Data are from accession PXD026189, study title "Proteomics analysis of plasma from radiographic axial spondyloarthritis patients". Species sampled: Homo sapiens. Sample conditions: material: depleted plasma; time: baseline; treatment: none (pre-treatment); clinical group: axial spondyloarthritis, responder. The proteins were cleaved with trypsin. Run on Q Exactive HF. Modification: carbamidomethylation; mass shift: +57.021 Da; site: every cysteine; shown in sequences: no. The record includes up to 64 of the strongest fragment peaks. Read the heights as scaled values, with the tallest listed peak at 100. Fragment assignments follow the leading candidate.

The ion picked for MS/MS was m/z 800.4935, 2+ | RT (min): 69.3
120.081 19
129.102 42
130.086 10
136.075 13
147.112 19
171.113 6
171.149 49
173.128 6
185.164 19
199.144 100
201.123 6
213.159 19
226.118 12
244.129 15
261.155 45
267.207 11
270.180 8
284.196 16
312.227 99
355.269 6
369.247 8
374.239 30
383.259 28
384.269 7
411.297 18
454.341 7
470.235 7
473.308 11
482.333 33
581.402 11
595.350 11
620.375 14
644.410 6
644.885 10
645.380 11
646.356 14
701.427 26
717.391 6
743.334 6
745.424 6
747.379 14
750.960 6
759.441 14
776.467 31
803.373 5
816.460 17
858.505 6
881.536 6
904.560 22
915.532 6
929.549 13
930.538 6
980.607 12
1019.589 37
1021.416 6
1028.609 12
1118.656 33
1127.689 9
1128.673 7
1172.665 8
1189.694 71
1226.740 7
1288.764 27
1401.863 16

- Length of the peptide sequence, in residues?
  It contains 15 residues.

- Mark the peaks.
  147.112 y1 +K; 261.155 y2 +N; 374.239 y3 +L; 473.308 y4 +V; 620.375 y5 +F; 776.467 y7 +GV; 904.560 y8 +K; 1019.589 y9 +D; 1118.656 y10 +V; 1189.694 y11 +A; 595.350 y11++; 1288.764 y12 +V; 644.885 y12++; 701.427 y13++ +L; 750.960 y14++ +V; 199.144 b2 +VV; 312.227 b3 +L; 411.297 b4 +V; 482.333 b5 +A; 581.402 b6 +V; 881.536 b9 +DKG; 980.607 b10 +V; 1127.689 b11 +F; 1226.740 b12 +V; 129.102 y1-H2O; 130.086 y1-NH3; 244.129 y2-NH3; 759.441 y7-NH3; 1172.665 y11-NH3; 171.149 a2; 454.341 a5; 171.113 internal VA; 185.164 internal VL-CO; 213.159 internal VL; 270.180 internal VAV; 284.196 internal LVA; 120.081 imm F

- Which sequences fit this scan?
  VVLVAVDKGVFVLNK
Posterior probability: 0.99
Other candidates: none close

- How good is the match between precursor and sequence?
  m/z (calc) = 800.4953; error = -2.2 ppm.

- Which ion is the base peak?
  m/z 199.144 = b2; the first 2 residues (VV), charge 1+.

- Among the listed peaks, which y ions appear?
  y1, y2, y3, y4, y5, y7, y8, y9, y10, y11, y12, y13 and y14.

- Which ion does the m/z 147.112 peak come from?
  That peak, m/z 147.112, is y1: the last residue (K), charge 1+.